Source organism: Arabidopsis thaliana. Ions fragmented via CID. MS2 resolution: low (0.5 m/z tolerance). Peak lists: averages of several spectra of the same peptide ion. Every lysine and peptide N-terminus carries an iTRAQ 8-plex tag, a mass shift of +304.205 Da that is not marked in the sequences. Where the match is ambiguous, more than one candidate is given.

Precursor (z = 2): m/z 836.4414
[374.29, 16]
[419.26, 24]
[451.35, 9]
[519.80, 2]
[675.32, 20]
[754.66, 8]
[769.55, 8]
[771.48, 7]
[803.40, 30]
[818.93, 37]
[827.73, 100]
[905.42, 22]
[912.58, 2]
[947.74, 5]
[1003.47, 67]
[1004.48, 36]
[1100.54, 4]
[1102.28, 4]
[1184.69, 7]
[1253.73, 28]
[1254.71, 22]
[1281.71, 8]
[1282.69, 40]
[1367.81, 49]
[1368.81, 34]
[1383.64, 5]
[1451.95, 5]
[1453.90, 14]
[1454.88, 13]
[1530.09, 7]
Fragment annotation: 803.40 y6, 1003.47 y8, 1253.73 y10, 419.26 b1, 1184.69 b7, 1281.71 b8-H2O, 1282.69 b8-NH3, 1383.64 b9-NH3, 827.73 p-H2O^2, 1004.48 y8 13C, 1254.71 y10 13C
Best hit: NHIVTEWDTPR [fairly high]
Modifications: only the fixed ones
Molecular formula: C67[13C]7H114N21[15N]O22
Calculated monoisotopic mass: 1670.8683 Da
Matched intensity: 58%
Source protein: Glycolate oxidase 2 (GLO2, Q9LRS0)
Order not shown by the fragments: H2-I3, V4-T5, E6-W7, D8-R11